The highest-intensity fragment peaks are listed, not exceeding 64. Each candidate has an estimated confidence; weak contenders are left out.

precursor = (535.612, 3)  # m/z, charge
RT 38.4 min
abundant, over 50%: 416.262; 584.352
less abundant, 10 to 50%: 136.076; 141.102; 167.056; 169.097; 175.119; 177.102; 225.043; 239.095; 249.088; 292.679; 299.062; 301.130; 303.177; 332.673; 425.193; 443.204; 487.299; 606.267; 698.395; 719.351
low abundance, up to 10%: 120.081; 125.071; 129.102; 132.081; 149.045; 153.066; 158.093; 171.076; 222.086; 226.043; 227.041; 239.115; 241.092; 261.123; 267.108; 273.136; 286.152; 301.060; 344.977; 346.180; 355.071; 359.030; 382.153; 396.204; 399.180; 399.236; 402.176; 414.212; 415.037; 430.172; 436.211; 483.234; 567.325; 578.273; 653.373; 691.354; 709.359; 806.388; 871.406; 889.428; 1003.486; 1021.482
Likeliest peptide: [Carbamidomethyl]-FTHYLSTNPALQR (60%); FTH[Carbamidomethyl]YLSTNPALQR (15%); anything else (25%)
Observed mass: 1603.814 Da
Peak labels, taking the likeliest candidate:
175.119: y1
303.177: y2
416.262: y3
487.299: y4
584.352: y5
292.679: y5^2
698.395: y6
443.204: b3
606.267: b4
719.351: b5
806.388: b6
1021.482: b8
158.093: y1-NH3
286.152: y2-NH3
399.236: y3-NH3
567.325: y5-NH3
425.193: b3-H2O
889.428: b7-H2O
177.102: a1
578.273: a4
691.354: a5
141.102: int(PA-CO)
169.097: int(PA)
239.115: int(TH)
273.136: int(HY-CO)
301.130: int(HY)
402.176: int(THY)
414.212: int(HYL)
120.081: immonium F
136.076: immonium Y

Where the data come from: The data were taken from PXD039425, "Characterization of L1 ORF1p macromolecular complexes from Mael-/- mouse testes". Organism(s): Mus musculus. The study characterises proteins bound to LINE-1 ORF1p in testes of piRNA-deficient Maelstrom null mice, where ORF1p forms cytoplasmic aggregates in spermatocytes. Anti-ORF1p co-immunoprecipitations were compared with beads-only and IgG isotype controls in two independent experiments. The design also includes higher-stringency washes (300 mM KCl) and RNase treatment of extracts before immunoprecipitation. Sample conditions: strain: C57BL/6; material: testis extract; genotype: Mael knockout; time: 3 months of age; treatment: anti-ORF1p immunoprecipitation; extract: 300 mM KCl wash; rnase treatment: none. The digesting enzyme was trypsin. Spectra from Q Exactive, fragmentation method HCD.